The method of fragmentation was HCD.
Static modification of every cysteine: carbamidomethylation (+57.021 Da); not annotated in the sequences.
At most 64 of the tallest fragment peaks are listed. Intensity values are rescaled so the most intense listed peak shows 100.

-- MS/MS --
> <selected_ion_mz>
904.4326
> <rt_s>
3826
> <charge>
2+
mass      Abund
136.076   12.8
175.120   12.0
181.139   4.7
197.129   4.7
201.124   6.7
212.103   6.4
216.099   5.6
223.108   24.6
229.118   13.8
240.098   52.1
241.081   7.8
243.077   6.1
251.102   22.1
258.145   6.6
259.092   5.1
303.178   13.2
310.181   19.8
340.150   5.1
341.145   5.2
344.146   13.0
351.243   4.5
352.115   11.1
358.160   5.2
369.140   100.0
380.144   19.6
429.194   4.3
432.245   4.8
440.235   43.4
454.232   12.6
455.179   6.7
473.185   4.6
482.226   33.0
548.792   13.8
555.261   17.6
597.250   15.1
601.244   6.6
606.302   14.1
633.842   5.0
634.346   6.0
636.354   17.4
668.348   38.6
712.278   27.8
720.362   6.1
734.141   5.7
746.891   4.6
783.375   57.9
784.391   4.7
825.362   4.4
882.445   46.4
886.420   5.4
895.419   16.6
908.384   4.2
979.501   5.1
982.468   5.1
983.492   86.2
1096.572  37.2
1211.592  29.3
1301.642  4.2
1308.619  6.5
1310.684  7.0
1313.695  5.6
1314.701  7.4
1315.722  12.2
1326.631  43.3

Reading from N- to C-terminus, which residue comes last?
That is arginine (R).

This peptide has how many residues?
The peptide is 15 residues long.

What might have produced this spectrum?
1. [Gln->pyro-Glu]-QQELDDLTVDLDHQR: good

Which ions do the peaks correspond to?
mz,ion
175.12,y1
303.18,y2
440.24,y3
555.26,y4
668.35,y5
783.38,y6
882.45,y7
983.49,y8
1096.57,y9
548.79,y9++
1211.59,y10
606.30,y10++
1326.63,y11
720.36,y12++
240.10,b2
369.14,b3
482.23,b4
597.25,b5
712.28,b6
825.36,b7
1308.62,y11-H2O
352.12,b3-NH3
212.10,a2
341.15,a3
454.23,a4
895.42,prec-H2O++
201.12,int TV
229.12,int LD
340.15,int ELD-H2O
344.15,int LDD
358.16,int ELD
473.19,int ELDD

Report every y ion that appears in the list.
y1, y2, y3, y4, y5, y6, y7, y8, y9, y10, y11 and y12.

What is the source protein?
Myosin-10 (MYH10, P35580), residues 1426 to 1440.

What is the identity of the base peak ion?
That peak, m/z 369.140, is b3: the first 3 residues (QQE), charge 1+.